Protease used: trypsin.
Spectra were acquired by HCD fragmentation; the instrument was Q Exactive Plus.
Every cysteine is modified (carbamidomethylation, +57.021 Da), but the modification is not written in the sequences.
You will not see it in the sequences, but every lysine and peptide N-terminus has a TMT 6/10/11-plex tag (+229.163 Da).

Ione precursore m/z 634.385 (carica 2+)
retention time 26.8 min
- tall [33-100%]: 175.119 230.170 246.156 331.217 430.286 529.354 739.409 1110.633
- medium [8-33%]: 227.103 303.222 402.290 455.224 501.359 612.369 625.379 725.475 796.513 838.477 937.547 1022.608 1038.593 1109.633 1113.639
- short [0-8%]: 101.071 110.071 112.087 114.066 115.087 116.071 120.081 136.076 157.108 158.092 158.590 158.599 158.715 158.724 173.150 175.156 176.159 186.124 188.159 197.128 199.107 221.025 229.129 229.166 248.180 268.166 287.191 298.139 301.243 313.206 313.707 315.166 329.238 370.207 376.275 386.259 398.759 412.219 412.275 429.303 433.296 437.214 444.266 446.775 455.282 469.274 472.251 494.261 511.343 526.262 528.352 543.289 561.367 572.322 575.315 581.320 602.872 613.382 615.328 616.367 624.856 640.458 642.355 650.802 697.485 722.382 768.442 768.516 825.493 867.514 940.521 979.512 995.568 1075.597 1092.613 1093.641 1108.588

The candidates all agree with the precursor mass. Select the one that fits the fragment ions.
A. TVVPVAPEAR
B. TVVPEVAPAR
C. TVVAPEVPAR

Result: A, TVVPVAPEAR. Matched b and y ion counts: 17 for A, 13 for B and 12 for C.

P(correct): 99%
Identified fragments:
175.119  y1
246.156  y2
472.251  y4
543.289  y5
642.355  y6
739.409  y7
370.207  y7++
838.477  y8
937.547  y9
469.274  y9++
331.217  b1
430.286  b2
529.354  b3
725.475  b5
796.513  b6
1022.608  b8
1093.641  b9
157.108  y1-H2O
158.092  y1-NH3
229.129  y2-NH3
455.224  y4-NH3
526.262  y5-NH3
722.382  y7-NH3
412.275  b2-H2O
511.343  b3-H2O
303.222  a1
402.290  a2
501.359  a3
697.485  a5
768.516  a6
625.379  prec-H2O++
197.128  int(VP)
199.107  int(PE-CO)
227.103  int(PE)
268.166  int(PVA)
298.139  int(APE)
494.261  int(PVAPE)
112.087  immonium R-NH3
230.170  tag ion
Another precursor seems to contribute: VDAGPVVQVR [z=2] - b2 444.266, b4 572.322, b6 768.442, y8 825.493, b7 867.514, y9 940.521, b8 995.568